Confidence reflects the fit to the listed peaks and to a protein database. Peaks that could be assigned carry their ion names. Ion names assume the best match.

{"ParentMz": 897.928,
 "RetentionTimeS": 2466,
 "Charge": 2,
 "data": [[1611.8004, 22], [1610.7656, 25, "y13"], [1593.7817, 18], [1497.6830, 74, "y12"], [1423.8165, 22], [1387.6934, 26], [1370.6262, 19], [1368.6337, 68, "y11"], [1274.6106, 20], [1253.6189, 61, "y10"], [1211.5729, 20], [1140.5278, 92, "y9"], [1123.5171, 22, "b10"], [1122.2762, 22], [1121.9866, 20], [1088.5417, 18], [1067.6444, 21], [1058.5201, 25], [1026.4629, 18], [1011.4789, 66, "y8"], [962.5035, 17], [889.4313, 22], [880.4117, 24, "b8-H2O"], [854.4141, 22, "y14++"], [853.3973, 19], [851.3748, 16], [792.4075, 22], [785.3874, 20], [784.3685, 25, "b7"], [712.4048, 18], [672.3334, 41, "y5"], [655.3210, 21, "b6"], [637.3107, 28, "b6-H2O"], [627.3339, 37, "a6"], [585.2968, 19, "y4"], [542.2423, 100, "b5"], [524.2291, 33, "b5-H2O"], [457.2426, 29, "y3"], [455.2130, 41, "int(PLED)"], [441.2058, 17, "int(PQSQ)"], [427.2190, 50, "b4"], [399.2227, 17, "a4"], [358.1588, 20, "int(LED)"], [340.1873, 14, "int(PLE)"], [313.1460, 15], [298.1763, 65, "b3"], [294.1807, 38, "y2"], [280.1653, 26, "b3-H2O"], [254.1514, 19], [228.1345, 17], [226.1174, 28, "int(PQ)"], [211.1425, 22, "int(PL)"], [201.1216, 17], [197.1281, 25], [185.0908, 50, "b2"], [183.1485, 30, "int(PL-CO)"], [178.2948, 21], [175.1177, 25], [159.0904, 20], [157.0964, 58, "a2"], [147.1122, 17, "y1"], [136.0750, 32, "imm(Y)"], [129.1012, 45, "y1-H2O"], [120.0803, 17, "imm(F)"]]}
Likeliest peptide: SPLEDIENPQSQYFK, very high, 99%
Mods: none; Monoisotopic mass: 1793.8472 Da; Explained intensity: 71%; Cleavages seen: 12 of 14; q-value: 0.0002; Precursor neutral mass: 1793.841 Da; Residues whose order the peaks leave open: N8-Q10

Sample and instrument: Enzyme used for proteolysis: trypsin. These are HCD spectra acquired on LTQ Orbitrap Elite.